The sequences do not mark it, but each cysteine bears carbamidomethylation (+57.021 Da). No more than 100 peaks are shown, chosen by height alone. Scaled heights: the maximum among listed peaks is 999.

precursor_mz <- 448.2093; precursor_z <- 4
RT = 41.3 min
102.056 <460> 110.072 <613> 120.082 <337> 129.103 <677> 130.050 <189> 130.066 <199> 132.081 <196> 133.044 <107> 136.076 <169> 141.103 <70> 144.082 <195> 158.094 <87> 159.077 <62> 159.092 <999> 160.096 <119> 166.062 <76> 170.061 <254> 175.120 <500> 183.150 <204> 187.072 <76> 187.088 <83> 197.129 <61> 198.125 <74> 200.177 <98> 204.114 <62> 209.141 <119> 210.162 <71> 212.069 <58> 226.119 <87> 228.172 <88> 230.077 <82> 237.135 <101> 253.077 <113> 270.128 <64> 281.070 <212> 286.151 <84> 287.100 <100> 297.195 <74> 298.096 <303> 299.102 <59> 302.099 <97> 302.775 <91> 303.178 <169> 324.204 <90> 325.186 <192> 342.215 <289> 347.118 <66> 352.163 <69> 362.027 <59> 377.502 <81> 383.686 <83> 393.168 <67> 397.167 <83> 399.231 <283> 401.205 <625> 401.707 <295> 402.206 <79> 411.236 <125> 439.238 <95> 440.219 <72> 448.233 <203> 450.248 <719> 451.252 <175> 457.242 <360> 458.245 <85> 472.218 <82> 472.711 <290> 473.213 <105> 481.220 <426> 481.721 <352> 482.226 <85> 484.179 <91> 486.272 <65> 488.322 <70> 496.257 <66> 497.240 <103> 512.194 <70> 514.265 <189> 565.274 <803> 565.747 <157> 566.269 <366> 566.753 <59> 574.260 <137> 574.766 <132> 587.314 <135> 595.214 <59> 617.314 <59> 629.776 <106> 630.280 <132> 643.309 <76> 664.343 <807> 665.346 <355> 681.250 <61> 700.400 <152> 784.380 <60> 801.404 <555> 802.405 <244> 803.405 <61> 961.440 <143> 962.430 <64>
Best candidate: KVNDGEWCHVDFQR (99%)
Mods: only the fixed ones
Elemental formula: C77H112N24O24S
Intensity explained: 72%
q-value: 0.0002
Order not fixed by the main ion series: K1-V2
What each peak is: y(1) at 175.12 | y(2) at 303.18 | y(3) at 450.25 | y(4) at 565.27 | y(5) at 664.34 | y(6) at 801.40 | y(6)^2+ at 401.21 | y(7) at 961.44 | y(7)^2+ at 481.22 | y(8)^2+ at 574.26 | b(2) at 228.17 | b(3) at 342.22 | b(4) at 457.24 | b(5) at 514.27 | b(6) at 643.31 | y(1)-NH3 at 158.09 | y(2)-NH3 at 286.15 | y(6)-NH3 at 784.38 | y(7)-H2O^2+ at 472.22 | y(7)-NH3^2+ at 472.71 | y(8)-NH3^2+ at 565.75 | y(9)-H2O^2+ at 629.78 | b(2)-H2O at 210.16 | b(3)-H2O at 324.20 | b(3)-NH3 at 325.19 | b(4)-NH3 at 440.22 | b(5)-H2O at 496.26 | b(5)-NH3 at 497.24 | a(2) at 200.18 | a(5) at 486.27 | internal GE-CO at 159.08 | internal GE at 187.07 | internal HV-CO at 209.14 | internal ND at 230.08 | internal HV at 237.14 | internal NDG at 287.10 | internal CH at 298.10 | internal DGE at 302.10 | internal WC at 347.12 | internal HVD at 352.16 | internal CHV at 397.17 | internal WCH at 484.18 | internal CHVD at 512.19 | E immonium at 102.06 | H immonium at 110.07 | F immonium at 120.08 | C(cam) immonium at 133.04 | W immonium at 159.09 | W immonium 13C at 160.10 | internal CH 13C at 299.10 | y(6)^2+ 13C at 401.71 | y(6)^2+ 13C2 at 402.21 | y(3) 13C at 451.25 | b(4) 13C at 458.25 | y(7)-NH3^2+ 13C at 473.21 | y(7)^2+ 13C at 481.72 | y(7)^2+ 13C2 at 482.23 | y(8)^2+ 13C at 574.77 | y(9)-H2O^2+ 13C at 630.28 | y(5) 13C at 665.35 | y(6) 13C at 802.41 | y(6) 13C2 at 803.41

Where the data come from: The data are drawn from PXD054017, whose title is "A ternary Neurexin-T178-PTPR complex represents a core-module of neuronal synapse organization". The study covers Mus musculus and Rattus norvegicus. Proteins were digested with trypsin. MS2 fragmentation method: HCD.